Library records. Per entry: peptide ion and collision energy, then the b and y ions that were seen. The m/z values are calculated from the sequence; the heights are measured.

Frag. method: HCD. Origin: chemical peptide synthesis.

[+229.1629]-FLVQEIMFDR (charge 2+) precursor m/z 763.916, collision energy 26
- [175.1190,999] y1
- [290.1459,30] y2
- [377.2386,360] b1
- [437.2143,50] y3
- [490.3227,270] b2
- [568.2548,70] y4
- [589.3911,280] b3
- [681.3389,320] y5
- [717.4497,140] b4
- [810.3815,90] y6
- [846.4922,380] b5
- [938.4400,230] y7
- [959.5764,250] b6
- [1037.5084,240] y8
- [1090.6168,190] b7
- [1150.5925,280] y9
- [1237.6852,60] b8
- [1352.7122,579] b9

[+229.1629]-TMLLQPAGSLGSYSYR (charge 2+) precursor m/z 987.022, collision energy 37
- [175.1190,190] y1
- [331.2179,390] b1
- [338.1823,50] y2
- [425.2143,50] y3
- [462.2584,669] b2
- [575.3424,839] b3
- [588.2776,40] y4
- [675.3097,30] y5
- [688.4265,609] b4
- [732.3311,80] y6
- [816.4851,629] b5
- [845.4152,40] y7
- [932.4472,40] y8
- [984.5750,50] b7
- [989.4687,90] y9
- [1041.5964,20] b8
- [1060.5059,80] y10
- [1128.6284,40] b9
- [1157.5586,999] y11
- [1241.7125,10] b10
- [1285.6172,260] y12
- [1385.7660,10] b12
- [1398.7012,250] y13
- [1511.7853,130] y14
- [1642.8258,100] y15
- [1798.9247,20] b15

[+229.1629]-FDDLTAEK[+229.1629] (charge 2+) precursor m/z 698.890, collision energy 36
- [376.2757,999] y1
- [377.2386,160] b1
- [492.2656,310] b2
- [505.3183,150] y2
- [576.3555,220] y3
- [607.2925,869] b3
- [677.4031,330] y4
- [720.3766,180] b4
- [790.4872,470] y5
- [821.4243,170] b5
- [892.4614,130] b6
- [905.5141,200] y6
- [1020.5411,220] y7
- [1021.5040,270] b7

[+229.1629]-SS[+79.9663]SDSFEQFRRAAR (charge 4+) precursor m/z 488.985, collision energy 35
- [175.1190,330] y1
- [237.1508,40] y4++
- [246.1561,40] y2
- [259.4928,20] y6+++
- [302.1790,240] y7+++
- [317.2022,80] b1
- [345.1932,30] y8+++
- [394.2160,30] y9+++
- [423.2267,999] y10+++
- [490.5797,100] y12+++
- [517.2861,110] y8++
- [590.8203,100] y9++
- [634.3364,110] y10++
- [686.2596,90] b4
- [691.8499,30] y11++

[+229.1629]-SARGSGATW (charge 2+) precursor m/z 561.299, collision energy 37
- [205.0972,999] y1
- [306.1448,911] y2
- [317.2022,175] b1
- [344.7006,70] b5++
- [373.2113,140] b6++
- [388.2393,88] b2
- [408.7299,315] b7++
- [459.2538,806] b8++
- [544.3405,140] b3
- [734.3580,105] y7
- [745.4154,158] b6
- [805.3951,193] y8
- [816.4525,280] b7
- [917.5002,315] b8

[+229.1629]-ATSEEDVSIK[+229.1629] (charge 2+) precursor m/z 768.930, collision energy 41
- [301.2073,400] b1
- [376.2757,669] y1
- [402.2550,230] b2
- [489.2870,120] b3
- [489.3598,240] y2
- [576.3918,450] y3
- [618.3297,220] b4
- [675.4603,410] y4
- [747.3722,170] b5
- [790.4872,100] y5
- [862.3992,999] b6
- [919.5298,80] y6
- [961.4676,220] b7
- [1048.4996,260] b8
- [1135.6044,80] y8
- [1161.5836,60] b9
- [1236.6521,80] y9

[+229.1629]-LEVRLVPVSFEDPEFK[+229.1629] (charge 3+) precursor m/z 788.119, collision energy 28
- [343.2543,10] b1
- [364.2368,10] b4++
- [375.2234,90] y4++
- [376.2757,60] y1
- [432.7369,20] y5++
- [470.3131,40] b6++
- [472.2969,40] b2
- [523.3442,70] y2
- [568.3737,30] b8++
- [611.8896,20] b9++
- [652.3867,20] y3
- [685.4239,40] b10++
- [712.3690,30] y10++
- [749.4395,529] y4
- [749.9452,130] b11++
- [807.4587,999] b12++
- [864.4664,50] y5
- [920.5063,30] b14++
- [939.6189,20] b6
- [946.0300,30] y14++
- [993.5090,20] y6
- [994.0405,10] b15++